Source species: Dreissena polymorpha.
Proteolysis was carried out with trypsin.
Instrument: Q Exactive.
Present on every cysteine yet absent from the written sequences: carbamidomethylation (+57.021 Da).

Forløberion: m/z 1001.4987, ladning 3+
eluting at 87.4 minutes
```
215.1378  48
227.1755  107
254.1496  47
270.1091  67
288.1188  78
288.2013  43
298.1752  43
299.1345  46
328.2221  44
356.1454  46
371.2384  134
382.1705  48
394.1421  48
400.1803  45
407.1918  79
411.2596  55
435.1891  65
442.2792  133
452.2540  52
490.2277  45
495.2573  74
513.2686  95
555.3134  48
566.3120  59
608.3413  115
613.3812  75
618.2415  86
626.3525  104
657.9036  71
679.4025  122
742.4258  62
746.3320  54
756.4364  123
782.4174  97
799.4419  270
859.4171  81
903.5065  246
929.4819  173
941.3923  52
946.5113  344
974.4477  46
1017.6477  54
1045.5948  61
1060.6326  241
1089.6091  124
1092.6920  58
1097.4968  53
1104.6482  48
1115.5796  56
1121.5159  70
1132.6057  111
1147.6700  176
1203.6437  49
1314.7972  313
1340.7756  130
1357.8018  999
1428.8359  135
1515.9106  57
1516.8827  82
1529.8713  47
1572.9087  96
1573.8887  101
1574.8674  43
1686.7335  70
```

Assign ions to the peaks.
270.1091 is b3-H2O, 288.1188 is b3, 356.1454 is int PEE, 371.2384 is y3, 394.1421 is int DFM, 407.1918 is a4, 435.1891 is b4, 442.2792 is y4, 613.3812 is y5, 618.2415 is int PEEFD, 742.4258 is y6, 782.4174 is y7-NH3, 799.4419 is y7, 929.4819 is y8-NH3, 941.3923 is b8, 946.5113 is y8, 1045.5948 is y9, 1115.5796 is y10-NH3, 1132.6057 is y10, 1203.6437 is y11, 1686.7335 is b14

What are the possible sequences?
1. ATDFMFDLKPEEFDLASVFGEK[+43.0058]APVR	high, 90%

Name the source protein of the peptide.
EF-hand domain-containing protein (DPMN_034142, A0A9D4M6Z6), residues 337 to 362.